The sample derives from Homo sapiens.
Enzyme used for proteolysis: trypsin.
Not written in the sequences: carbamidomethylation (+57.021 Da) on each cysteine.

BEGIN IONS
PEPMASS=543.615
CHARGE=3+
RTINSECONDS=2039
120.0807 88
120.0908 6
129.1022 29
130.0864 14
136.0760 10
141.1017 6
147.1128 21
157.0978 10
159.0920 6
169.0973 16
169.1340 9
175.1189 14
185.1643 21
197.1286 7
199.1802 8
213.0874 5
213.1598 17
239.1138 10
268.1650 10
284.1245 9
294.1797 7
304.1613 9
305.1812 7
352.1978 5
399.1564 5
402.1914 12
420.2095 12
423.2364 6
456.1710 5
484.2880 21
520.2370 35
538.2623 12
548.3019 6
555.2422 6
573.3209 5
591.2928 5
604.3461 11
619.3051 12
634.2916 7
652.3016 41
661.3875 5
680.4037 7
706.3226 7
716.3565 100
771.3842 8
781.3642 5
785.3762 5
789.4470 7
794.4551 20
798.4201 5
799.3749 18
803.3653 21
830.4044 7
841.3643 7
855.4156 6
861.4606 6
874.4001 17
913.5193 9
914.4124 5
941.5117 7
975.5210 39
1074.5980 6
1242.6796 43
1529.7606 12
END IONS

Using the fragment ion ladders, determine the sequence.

The neutral mass of the precursor (m/z 543.615, 3+) is 1627.823 Da.

In the y series, reading runs from the C-terminus and begins at water plus a proton (19.018):
y1 147.1128: +128.0950 = K
y3 305.1812: +158.0684 = a gap, perhaps A + S, or G + T
y4 420.2095: +115.0283 = tentatively D
y5 548.3019: +128.0924 = K
y6 661.3875: +113.0856 = L/I
y7 789.4470: +128.0595 = Q
y8 975.5210: +186.0740 = W
y9 1074.5980: +99.0770 = V
y11 1242.6796: +168.0816 = a gap, perhaps A + P
y? 1529.7606: +287.0810 = a gap of unknown composition
From the last y ion up to MH+: 99.07 = V

b fragments, read from the N-terminus, starting with one proton (1.007):
b? 157.0978: +156.0905 = a gap, perhaps R, or G + V
b? 555.2422: +398.1444 = a gap of unknown composition

b 157.0978 plus y 1529.7606 differs from the neutral mass plus two protons by 57.02 = G
b 157.0978 plus y 1242.6796 differs from the neutral mass plus two protons by 230.06 = tentatively D + D

Reading, N- to C-terminus: VG{230.06}{168.0816}VWQLK{115.0283}{158.0684}K (unresolved stretches are given as masses). I and L are not distinguished.

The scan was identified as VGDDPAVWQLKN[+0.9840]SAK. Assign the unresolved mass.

DD weighs 230.054, for the gap of 230.06.
PA weighs 168.090, for the gap of 168.0816.
N[+0.9840] weighs 115.027, for the gap of 115.0283.
SA weighs 158.069, for the gap of 158.0684.
The peptide's calculated mass is 1627.821 Da.

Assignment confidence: very strong
What each peak is: y_1+ +K = 147.11; y_3+ +SA = 305.18; y_4+ +N[+0.9840] = 420.21; y_5+ +K = 548.30; y_6+ +L = 661.39; y_7+ +Q = 789.45; y_8+ +W = 975.52; y_9+ +V = 1074.60; y_10++ +A = 573.32; y_11+ +P = 1242.68; y_14+ +GDD = 1529.76; b_2+ +VG = 157.10; b_6+ = 555.24; y_1-NH3+ = 130.09; a_2+ = 129.10; int PAV = 268.17; int DPA = 284.12; immonium W = 159.09